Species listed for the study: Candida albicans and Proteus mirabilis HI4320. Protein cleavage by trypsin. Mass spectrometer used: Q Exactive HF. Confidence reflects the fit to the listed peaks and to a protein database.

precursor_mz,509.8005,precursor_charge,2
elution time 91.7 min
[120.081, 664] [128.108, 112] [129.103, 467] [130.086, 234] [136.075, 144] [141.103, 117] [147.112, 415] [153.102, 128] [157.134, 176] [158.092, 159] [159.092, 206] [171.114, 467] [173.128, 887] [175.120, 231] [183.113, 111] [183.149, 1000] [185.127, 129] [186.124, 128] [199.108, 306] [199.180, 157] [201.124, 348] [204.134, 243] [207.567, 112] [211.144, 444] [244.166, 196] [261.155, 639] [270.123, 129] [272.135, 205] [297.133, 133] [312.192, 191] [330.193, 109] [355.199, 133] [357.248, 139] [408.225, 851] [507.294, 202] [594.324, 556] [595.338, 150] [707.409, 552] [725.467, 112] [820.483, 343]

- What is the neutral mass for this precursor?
  1017.586 Da, obtained as 2 × (m/z − 1.00728).

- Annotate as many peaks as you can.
  147.112 -> y1 +K, 204.134 -> y2 +G, 261.155 -> y3 +G, 408.225 -> y4 +F, 507.294 -> y5 +V, 594.324 -> y6 +S, 707.409 -> y7 +L, 199.108 -> b2 +TP, 312.192 -> b3 +L, 129.103 -> y1-H2O, 130.086 -> y1-NH3, 186.124 -> y2-H2O, 171.114 -> a2, 173.128 -> int(LS-CO), 183.113 -> int(LS-H2O), 183.149 -> int(PL-CO), 201.124 -> int(LS), 211.144 -> int(PL), 120.081 -> immonium F

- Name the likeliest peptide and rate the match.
  TPLLSVFGGK
Confidence: 99%

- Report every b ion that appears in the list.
  b2 and b3.

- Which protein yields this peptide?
  Glycerol-3-phosphate dehydrogenase (glpD, B4EZN2, Proteus mirabilis), residues 345 to 354.